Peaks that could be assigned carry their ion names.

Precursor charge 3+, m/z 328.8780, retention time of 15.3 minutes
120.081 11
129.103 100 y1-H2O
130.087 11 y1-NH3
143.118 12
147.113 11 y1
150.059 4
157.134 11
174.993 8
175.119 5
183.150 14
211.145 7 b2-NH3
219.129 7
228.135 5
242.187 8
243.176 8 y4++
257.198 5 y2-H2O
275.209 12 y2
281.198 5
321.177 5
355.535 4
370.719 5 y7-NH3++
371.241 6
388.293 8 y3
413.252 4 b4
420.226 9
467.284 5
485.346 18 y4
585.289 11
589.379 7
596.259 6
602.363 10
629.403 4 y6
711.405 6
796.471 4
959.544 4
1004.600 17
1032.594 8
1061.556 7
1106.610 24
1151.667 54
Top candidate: KVQGSPLKK
Estimated confidence: 99%
Elemental formula: C44H81N13O12; Monoisotopic mass: 983.6128 Da; Error: -0.6 ppm; Intensity explained: 41%; Cleavages seen: 6 of 8; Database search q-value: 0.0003; Protein: A-kinase anchor protein 12 (AKAP12, Q02952); Taxon: Homo sapiens; Precursor neutral mass: 983.612 Da; Stretches of unproven order: K1-Q3

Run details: Species of origin: Homo sapiens. The peptides were analyzed without enzymatic digestion. The mass spectrometer was orbitrap.